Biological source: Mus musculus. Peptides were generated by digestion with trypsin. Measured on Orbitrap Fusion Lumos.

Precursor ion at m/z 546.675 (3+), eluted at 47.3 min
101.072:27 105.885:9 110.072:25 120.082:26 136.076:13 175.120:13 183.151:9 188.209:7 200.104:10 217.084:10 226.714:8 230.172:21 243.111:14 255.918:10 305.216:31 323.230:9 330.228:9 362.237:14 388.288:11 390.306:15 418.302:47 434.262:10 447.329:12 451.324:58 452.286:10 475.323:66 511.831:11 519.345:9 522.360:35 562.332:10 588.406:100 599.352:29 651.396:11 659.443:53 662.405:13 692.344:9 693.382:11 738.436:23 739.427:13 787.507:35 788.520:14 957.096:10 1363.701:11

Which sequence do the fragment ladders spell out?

The precursor at m/z 546.675 with charge 3+ has a neutral mass of 1637.003 Da.

The y series goes from the C-terminus, and its starting value is water plus a proton (19.018):
y1 451.324: +432.306 = K(+304.21)
y2 522.360: +71.036 = A
y3 651.396: +129.036 = E
y4 738.436: +87.040 = S
Last y ion to whole peptide (MH+): 899.57 = maybe K(+304.21) + Y, after taking off the terminal +304.21; order not shown

b series | from N-terminus | start H+ (1.007):
b1 362.237: +361.230 = G with the terminal +304.21
b2 475.323: +113.086 = L/I
b3 588.406: +113.083 = L/I
b4 659.443: +71.037 = A
b5 787.507: +128.064 = Q

Joining the ladders at b 787.507 and y 738.436: 113.07 = L/I

Sequence matched: [TMTpro]-GLLAQLSEAK[TMTpro] (theoretical mass 1637.001 Da). Telling L from I takes more than these masses.

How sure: confident, 99%
What each peak is:
ion	m/z
Q immonium	101.072
internal AQ	200.104
internal SE	217.084
whole tag	305.216
b1	362.237
a2	447.329
y1	451.324
b2	475.323
y2	522.360
b3	588.406
y3	651.396
b4	659.443
y4	738.436
b5	787.507